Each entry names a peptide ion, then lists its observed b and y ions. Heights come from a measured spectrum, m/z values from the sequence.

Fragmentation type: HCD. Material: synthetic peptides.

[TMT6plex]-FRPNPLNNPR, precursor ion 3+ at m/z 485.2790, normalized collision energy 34
- 175.119 (340) [y1]
- 267.173 (270) [b2++]
- 272.172 (310) [y2]
- 355.701 (510) [y6++]
- 372.721 (280) [b4++]
- 377.239 (110) [b1]
- 386.215 (100) [y3]
- 421.248 (70) [b5++]
- 461.249 (60) [y8++]
- 477.790 (250) [b6++]
- 500.258 (710) [y4]
- 533.340 (60) [b2]
- 534.811 (770) [b7++]
- 539.299 (30) [y9++]
- 591.833 (1000) [b8++]
- 613.342 (300) [y5]
- 630.393 (40) [b3]
- 640.359 (120) [b9++]
- 710.394 (510) [y6]
- 744.435 (20) [b4]
- 824.437 (30) [y7]
- 921.490 (140) [y8]
- 1068.615 (20) [b7]
- 1182.658 (10) [b8]

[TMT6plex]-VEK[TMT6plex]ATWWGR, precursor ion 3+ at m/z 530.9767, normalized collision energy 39
- 175.119 (930) [y1]
- 232.140 (220) [y2]
- 329.239 (320) [b1]
- 408.273 (210) [b3++]
- 418.220 (180) [y3]
- 443.792 (290) [b4++]
- 458.281 (240) [b2]
- 494.316 (1000) [b5++]
- 567.325 (230) [y7++]
- 587.355 (550) [b6++]
- 604.299 (160) [y4]
- 631.846 (310) [y8++]
- 680.395 (120) [b7++]
- 705.347 (140) [y5]
- 708.906 (420) [b8++]
- 776.384 (140) [y6]

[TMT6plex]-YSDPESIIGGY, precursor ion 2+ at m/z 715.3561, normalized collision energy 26
- 182.081 (160) [y1]
- 239.103 (130) [y2]
- 296.124 (180) [y3]
- 409.208 (210) [y4]
- 595.292 (250) [b3]
- 609.324 (10) [y6]
- 692.345 (20) [b4]
- 821.388 (220) [b5]
- 835.420 (10) [y8]
- 908.420 (710) [b6]
- 1021.504 (1000) [b7]
- 1134.588 (330) [b8]
- 1191.609 (60) [b9]
- 1248.631 (40) [b10]

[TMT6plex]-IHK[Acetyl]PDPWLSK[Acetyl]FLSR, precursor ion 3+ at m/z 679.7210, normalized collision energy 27
- 175.119 (20) [y1]
- 262.151 (50) [y2]
- 325.713 (310) [b3++]
- 343.254 (10) [b1]
- 374.239 (20) [b4++]
- 375.235 (30) [y3]
- 390.224 (20) [y6++]
- 431.753 (1000) [b5++]
- 446.766 (20) [y7++]
- 522.303 (60) [y4]
- 573.319 (220) [b7++]
- 588.332 (370) [y9++]
- 629.861 (150) [b8++]
- 650.419 (210) [b3]
- 673.377 (30) [b9++]
- 692.409 (50) [y5]
- 694.372 (130) [y11++]
- 758.430 (10) [b10++]
- 779.441 (240) [y6]
- 831.964 (10) [b11++]
- 862.498 (130) [b5]
- 892.525 (140) [y7]
- 1078.604 (30) [y8]
- 1175.657 (180) [y9]
- 1387.737 (20) [y11]

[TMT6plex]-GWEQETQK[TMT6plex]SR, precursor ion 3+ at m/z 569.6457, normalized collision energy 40
- 175.119 (620) [y1]
- 262.151 (160) [y2]
- 287.192 (400) [b1]
- 310.208 (50) [y3++]
- 374.237 (70) [y4++]
- 424.761 (600) [y5++]
- 473.271 (610) [b2]
- 489.283 (80) [y6++]
- 553.312 (380) [y7++]
- 602.314 (1000) [b3]
- 617.833 (190) [y8++]
- 710.873 (200) [y9++]
- 723.393 (140) [b8++]
- 730.372 (560) [b4]
- 766.909 (620) [b9++]
- 848.515 (190) [y5]
- 859.415 (450) [b5]
- 977.558 (160) [y6]
- 1105.616 (200) [y7]
- 1234.659 (110) [y8]

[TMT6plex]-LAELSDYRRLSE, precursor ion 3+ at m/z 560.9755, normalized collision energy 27
- 148.060 (20) [y1]
- 235.092 (20) [y2]
- 343.254 (10) [b1]
- 412.225 (1000) [y6++]
- 414.291 (20) [b2]
- 469.738 (10) [y7++]
- 543.334 (140) [b3]
- 569.796 (120) [y9++]
- 656.418 (40) [b4]
- 669.836 (20) [y11++]
- 743.450 (10) [b5]
- 858.477 (610) [b6]